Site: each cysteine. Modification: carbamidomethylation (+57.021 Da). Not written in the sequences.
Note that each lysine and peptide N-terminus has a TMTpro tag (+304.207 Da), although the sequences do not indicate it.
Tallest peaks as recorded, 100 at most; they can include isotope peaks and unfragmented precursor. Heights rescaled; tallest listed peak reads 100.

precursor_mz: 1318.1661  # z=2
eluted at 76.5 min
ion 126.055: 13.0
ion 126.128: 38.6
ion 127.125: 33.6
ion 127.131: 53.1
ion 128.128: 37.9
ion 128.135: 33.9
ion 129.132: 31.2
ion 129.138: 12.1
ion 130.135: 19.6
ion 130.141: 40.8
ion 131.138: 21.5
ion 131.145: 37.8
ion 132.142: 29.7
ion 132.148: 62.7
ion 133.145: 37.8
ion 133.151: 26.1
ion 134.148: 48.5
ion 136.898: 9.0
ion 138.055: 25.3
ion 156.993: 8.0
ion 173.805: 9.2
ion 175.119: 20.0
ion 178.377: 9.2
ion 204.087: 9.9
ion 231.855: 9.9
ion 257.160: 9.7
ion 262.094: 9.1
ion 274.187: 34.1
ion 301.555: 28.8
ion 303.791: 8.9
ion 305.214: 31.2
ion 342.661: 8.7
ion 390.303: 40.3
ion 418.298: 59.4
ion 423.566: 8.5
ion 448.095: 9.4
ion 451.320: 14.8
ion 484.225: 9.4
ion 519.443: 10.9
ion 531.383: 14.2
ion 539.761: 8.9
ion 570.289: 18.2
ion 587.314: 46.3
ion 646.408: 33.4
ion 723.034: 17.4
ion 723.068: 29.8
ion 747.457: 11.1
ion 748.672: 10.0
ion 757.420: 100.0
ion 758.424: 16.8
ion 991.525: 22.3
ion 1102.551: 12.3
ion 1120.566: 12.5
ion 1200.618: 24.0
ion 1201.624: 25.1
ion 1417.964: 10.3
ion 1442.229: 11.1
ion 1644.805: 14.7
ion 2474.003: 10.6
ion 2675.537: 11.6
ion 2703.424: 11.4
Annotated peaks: 175.12 is y1 +R, 274.19 is y2 +V, 587.31 is y5 +PSE, 757.42 is y7 +AV, 1200.62 is y11, 1644.81 is y15, 418.30 is b1 +L, 531.38 is b2 +L, 646.41 is b3 +D, 747.46 is b4 +T, 991.53 is b6 +ED, 1120.57 is b7 +E, 257.16 is y2-17, 570.29 is y5-17, 1102.55 is b7-18, 390.30 is a1, 305.21 is whole tag, 126.13 is reporter, 127.13 is reporter, 127.13 is reporter, 128.13 is reporter, 128.14 is reporter, 129.13 is reporter, 129.14 is reporter, 130.14 is reporter, 130.14 is reporter, 131.14 is reporter, 131.15 is reporter, 132.14 is reporter, 132.15 is reporter, 133.15 is reporter, 133.15 is reporter, 134.15 is reporter, 758.42 is y7 M+1, 1201.62 is y11 M+1
ID: LLDTEDELSDIQSDAVPSEVR [0.99]
Chemical formula: C105[13C]7H184N26[15N]2O44
Matched intensity: 77%
Cleavages seen: 11 of 20
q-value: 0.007
From protein: Dual specificity calcium/calmodulin-dependent 3',5'-cyclic nucleotide phosphodiesterase 1C (Pde1c, Q63421)
Residues: 143-163
Measured neutral mass: 2634.318 Da

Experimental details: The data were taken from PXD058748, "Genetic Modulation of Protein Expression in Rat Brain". The sample is from Rattus norvegicus. Conditions of this sample: material: whole brain. The digesting enzyme was trypsin. Note that the data were acquired on Orbitrap Fusion with HCD fragmentation.